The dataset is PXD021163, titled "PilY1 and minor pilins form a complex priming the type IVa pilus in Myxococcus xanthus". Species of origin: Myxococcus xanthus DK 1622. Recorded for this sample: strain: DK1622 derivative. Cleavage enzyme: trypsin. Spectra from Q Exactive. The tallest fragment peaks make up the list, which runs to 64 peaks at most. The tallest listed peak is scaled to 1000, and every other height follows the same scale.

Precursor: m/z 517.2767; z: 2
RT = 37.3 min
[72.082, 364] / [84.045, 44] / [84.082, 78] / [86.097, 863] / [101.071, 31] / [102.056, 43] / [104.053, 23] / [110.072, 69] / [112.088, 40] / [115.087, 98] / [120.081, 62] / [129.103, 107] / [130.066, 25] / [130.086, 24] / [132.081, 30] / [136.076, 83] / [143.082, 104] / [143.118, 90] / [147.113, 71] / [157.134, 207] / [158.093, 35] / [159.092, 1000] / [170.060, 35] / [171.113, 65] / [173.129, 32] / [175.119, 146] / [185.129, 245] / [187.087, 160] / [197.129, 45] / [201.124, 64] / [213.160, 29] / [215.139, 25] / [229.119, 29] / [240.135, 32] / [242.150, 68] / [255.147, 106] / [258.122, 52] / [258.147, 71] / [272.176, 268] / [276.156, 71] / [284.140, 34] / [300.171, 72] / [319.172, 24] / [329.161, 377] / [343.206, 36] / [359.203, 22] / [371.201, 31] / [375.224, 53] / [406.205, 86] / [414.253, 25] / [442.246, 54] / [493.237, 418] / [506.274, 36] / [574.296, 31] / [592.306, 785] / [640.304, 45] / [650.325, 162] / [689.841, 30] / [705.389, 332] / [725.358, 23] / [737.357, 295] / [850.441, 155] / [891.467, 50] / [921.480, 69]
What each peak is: y1 (175.119), y3 (319.172), y4 (406.205), y5 (493.237), y6 (592.306), y7 (705.389), y8 (891.467), b2 (143.082), b3 (329.161), b4 (442.246), y1-NH3 (158.093), y6-H2O (574.296), a2 (115.087), a4 (414.253), internal-IV (213.160), internal-AW (258.122), internal-WI-CO (272.176), internal-WI (300.171), imm V (72.082), imm L/I (86.097), imm R-NH3 (112.088), imm W (159.092)
Suggested sequence: AAWIVSSSGR
Estimated probability: 0.99
Not ruled out: none
Mass error: +3.5 ppm
Intensity explained: 63%
Cleavages seen: 7 of 9
From protein: Transcriptional regulator, LuxR family (MXAN_6889, Q1CX69)
Residues: 234-243
Species: Myxococcus xanthus
Precursor neutral mass: 1032.539 Da